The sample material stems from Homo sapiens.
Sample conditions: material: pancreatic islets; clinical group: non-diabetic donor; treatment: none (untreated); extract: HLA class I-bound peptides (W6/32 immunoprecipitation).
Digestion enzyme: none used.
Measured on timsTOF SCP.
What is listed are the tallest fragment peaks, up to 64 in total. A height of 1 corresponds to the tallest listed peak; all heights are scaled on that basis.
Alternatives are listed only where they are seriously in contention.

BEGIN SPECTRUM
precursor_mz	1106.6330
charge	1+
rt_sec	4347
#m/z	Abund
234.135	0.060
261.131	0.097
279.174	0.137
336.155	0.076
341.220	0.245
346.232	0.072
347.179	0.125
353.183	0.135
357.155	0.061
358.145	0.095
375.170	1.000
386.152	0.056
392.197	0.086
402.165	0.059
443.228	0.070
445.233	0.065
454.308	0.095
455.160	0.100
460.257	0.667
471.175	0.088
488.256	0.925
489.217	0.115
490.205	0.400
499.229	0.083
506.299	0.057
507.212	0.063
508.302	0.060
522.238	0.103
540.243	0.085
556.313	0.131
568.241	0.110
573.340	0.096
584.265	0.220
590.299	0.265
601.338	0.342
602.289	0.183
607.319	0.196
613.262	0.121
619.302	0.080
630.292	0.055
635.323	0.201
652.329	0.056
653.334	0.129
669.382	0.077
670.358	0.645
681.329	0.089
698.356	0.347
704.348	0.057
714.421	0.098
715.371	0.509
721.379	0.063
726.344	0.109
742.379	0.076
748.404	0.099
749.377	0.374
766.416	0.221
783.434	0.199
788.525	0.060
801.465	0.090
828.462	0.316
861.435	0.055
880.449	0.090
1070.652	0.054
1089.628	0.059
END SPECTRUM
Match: ILNPYNLFL (99%)
PTMs: none
Formula: C55H83N11O13
Calculated monoisotopic mass: 1105.6172 Da
Bond coverage: 5 of 8
Order not shown by the fragments: P4-Y5, F8-L9
Peak identities:
- 279.174: y2
- 341.220: b3
- 375.170: internal NPY
- 488.256: internal LNPY
- 489.217: internal NPYN
- 506.299: y4
- 573.340: a5
- 601.338: b5
- 635.323: internal PYNLF
- 652.329: y5-NH3
- 698.356: b6-NH3
- 715.371: b6
- 749.377: y6-NH3
- 766.416: y6
- 828.462: b7
- 880.449: y7